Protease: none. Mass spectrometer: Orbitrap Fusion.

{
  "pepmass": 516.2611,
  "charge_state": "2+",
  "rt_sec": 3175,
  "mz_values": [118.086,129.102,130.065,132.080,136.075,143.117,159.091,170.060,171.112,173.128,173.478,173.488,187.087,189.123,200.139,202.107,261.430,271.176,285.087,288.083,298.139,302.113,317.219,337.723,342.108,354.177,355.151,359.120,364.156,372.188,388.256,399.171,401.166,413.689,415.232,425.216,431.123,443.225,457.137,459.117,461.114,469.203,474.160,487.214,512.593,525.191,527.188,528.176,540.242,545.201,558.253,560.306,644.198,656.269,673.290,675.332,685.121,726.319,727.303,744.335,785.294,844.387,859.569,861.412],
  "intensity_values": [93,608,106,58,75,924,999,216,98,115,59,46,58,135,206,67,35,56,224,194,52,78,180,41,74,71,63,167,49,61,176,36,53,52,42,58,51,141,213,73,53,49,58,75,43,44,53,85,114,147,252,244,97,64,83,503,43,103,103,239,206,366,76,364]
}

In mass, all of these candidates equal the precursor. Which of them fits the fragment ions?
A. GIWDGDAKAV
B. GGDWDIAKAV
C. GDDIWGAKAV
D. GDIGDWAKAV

Answer: A
Looking at matched b and y ions, we get 8 for A, 4 for B, 6 for C and 4 for D.

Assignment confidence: confident
Peaks accounted for: W immonium 159.091, a2 143.117, y7 675.332, y8-NH3 844.387, y8 861.412, y6 560.306, internal AK 200.139, internal DGD 288.083, y3 317.219, y4 388.256, internal DGDA 359.120, y2 189.123, b2 171.112, y1 118.086, internal WD 302.113, internal GDAK 372.188, internal WDGD 474.160, internal AKA 271.176, b8-NH3^2+ 413.689